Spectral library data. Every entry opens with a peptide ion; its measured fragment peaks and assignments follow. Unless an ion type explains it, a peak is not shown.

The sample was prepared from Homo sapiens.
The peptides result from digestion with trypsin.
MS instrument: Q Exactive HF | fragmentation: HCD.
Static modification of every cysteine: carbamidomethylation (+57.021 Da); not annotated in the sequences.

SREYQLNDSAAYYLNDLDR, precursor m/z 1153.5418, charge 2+
136.076 (I=9) [Imm-Y]
175.119 (I=97) [y1]
373.186 (I=7) [b3]
403.230 (I=52) [y3]
664.307 (I=5) [b5]
745.396 (I=6) [y6]
891.432 (I=6) [b7]
908.446 (I=13) [y7]
1006.460 (I=100) [b8]
1071.512 (I=12) [y8]
1142.549 (I=8) [y9]
1145.029 (I=69) [prec-NH3^2+]
1235.568 (I=8) [b11]
1300.615 (I=81) [y11]
1398.627 (I=14) [b12]
1415.643 (I=6) [y12]
1512.667 (I=8) [y13-NH3]
1529.693 (I=12) [y13]
1642.756 (I=8) [y14]
1657.768 (I=8) [b14-NH3]
1903.864 (I=31) [b16]
2131.975 (I=34) [b18]
How sure: very strong

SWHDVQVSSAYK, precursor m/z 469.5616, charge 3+
101.071 (I=17) [Imm-Q]
110.072 (I=25) [Imm-H]
129.103 (I=64) [y1-H2O]
130.087 (I=100) [y1-NH3]
136.076 (I=46) [Imm-Y]
147.113 (I=37) [y1]
263.606 (I=8) [b4^2+]
310.176 (I=27) [y2]
381.217 (I=15) [y3]
526.204 (I=37) [b4]
555.278 (I=64) [y5]
625.273 (I=24) [b5]
654.349 (I=28) [y6]
753.333 (I=25) [b6]
765.380 (I=11) [y7-NH3]
How sure: very strong

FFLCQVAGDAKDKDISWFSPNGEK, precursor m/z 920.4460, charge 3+
120.081 (I=36) [Imm-F]
129.103 (I=25) [y1-H2O]
147.113 (I=12) [y1]
267.149 (I=52) [a2]
295.145 (I=51) [b2]
408.229 (I=11) [b3]
544.274 (I=21) [y5]
631.306 (I=20) [y6]
778.372 (I=15) [y7]
861.425 (I=19) [y15^2+]
947.447 (I=16) [y17^2+]
964.461 (I=13) [y8]
982.973 (I=26) [y18^2+]
1032.517 (I=15) [y19^2+]
1051.490 (I=25) [y9]
1088.027 (I=12) [y20-NH3^2+]
1176.552 (I=22) [y21^2+]
1233.105 (I=12) [y22^2+]
1242.579 (I=100) [b22^2+]
How sure: very strong